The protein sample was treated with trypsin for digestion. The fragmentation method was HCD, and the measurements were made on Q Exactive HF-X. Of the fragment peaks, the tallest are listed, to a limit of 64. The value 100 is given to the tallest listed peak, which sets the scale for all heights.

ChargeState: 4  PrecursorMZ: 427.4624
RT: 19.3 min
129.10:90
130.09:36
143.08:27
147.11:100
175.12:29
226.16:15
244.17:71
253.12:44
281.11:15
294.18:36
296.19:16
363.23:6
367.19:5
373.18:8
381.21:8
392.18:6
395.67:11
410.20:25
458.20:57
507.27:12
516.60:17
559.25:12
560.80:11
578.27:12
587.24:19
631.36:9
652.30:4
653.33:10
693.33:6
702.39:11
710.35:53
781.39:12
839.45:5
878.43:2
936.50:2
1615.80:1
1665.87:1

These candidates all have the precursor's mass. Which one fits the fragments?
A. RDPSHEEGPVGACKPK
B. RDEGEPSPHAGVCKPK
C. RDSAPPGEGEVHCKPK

B: RDEGEPSPHAGVCKPK. Matched b and y ions: 3 for A, 9 for B and 2 for C.

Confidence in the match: 0.99
Fragment matches: y1-H2O = 129.10; y1-NH3 = 130.09; y1 = 147.11; y2-H2O = 226.16; y2 = 244.17; a3 = 373.18; b4 = 458.20; a5 = 559.25; y11++ = 560.80; b5 = 587.24; y6 = 631.36; y7 = 702.39; y8 = 839.45; y9 = 936.50